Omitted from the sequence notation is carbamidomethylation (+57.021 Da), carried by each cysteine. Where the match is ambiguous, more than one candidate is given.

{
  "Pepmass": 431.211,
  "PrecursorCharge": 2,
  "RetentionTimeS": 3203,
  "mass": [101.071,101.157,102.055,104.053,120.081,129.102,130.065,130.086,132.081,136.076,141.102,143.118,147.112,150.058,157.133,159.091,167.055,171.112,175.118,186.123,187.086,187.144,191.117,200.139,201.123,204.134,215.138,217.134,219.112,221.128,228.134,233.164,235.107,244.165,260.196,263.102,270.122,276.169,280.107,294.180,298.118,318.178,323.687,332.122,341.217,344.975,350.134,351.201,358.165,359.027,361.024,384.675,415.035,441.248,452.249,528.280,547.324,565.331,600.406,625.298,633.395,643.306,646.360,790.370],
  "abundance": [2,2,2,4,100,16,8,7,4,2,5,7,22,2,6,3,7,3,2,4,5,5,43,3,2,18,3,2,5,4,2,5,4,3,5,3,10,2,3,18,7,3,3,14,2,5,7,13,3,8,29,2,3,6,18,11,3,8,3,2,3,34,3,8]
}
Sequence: AFDSFFK
Confidence: 99%
Modified residues: none
Bonds covered: 6 of 6
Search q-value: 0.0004
Precursor neutral mass: 860.407 Da
Order not fixed by the main ion series: none
Annotated peaks: 120.08: immonium F | 129.10: y1-H2O | 130.09: y1-NH3 | 147.11: y1 | 191.12: a2 | 219.11: b2 | 235.11: internal-SF | 263.10: internal-FD | 276.17: y2-H2O | 294.18: y2 | 332.12: internal-FDS-H2O | 350.13: internal-FDS | 441.25: y3 | 528.28: y4 | 625.30: y5-H2O | 643.31: y5 | 790.37: y6

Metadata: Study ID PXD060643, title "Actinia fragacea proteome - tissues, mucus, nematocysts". Derived from Actinia fragacea. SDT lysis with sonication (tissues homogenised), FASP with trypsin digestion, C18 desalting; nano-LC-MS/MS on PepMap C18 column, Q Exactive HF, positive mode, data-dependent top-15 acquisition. The sample: material: nematocysts; extract: SDT buffer protein extract, trypsin digest. The proteins were cleaved with trypsin. The peptides were measured on Q Exactive HF.